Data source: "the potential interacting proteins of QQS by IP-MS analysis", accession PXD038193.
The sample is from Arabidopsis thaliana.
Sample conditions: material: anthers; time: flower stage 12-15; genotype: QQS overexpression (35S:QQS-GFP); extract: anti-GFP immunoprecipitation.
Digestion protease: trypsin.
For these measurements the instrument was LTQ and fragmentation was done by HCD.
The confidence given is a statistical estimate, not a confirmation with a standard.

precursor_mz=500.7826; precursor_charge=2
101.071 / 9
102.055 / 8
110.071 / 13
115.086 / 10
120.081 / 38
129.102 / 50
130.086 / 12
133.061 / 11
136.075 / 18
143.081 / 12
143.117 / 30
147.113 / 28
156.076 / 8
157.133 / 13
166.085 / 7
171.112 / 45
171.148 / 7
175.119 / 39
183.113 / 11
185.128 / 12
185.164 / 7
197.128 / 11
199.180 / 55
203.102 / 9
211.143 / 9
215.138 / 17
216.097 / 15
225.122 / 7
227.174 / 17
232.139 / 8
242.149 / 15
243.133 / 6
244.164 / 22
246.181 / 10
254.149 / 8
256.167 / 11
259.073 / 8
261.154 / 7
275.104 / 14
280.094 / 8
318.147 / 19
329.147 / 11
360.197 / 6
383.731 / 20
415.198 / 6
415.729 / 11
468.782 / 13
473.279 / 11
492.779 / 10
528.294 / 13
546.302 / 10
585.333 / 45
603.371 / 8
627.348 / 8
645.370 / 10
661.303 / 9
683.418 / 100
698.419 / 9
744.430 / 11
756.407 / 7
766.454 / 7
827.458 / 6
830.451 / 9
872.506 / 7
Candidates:
  AVM[Oxidation]PILQGR (very high)
Formula: C43H77N13O12S
Matched intensity: 34%
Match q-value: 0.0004
Measured neutral mass: 999.551 Da
Residues the ladder does not order: A1-V2
Identified fragments: [(101.07, "Q immonium"), (143.12, "a2"), (171.11, "b2"), (175.12, "y1"), (232.14, "y2"), (254.15, "b3-CH4SO"), (318.15, "b3"), (360.20, "y3"), (383.73, "y7-CH4SO++"), (415.20, "b4"), (415.73, "y7++"), (468.78, "parent-CH4SO++"), (473.28, "y4"), (683.42, "y6"), (766.45, "y7-CH4SO"), (830.45, "y7")]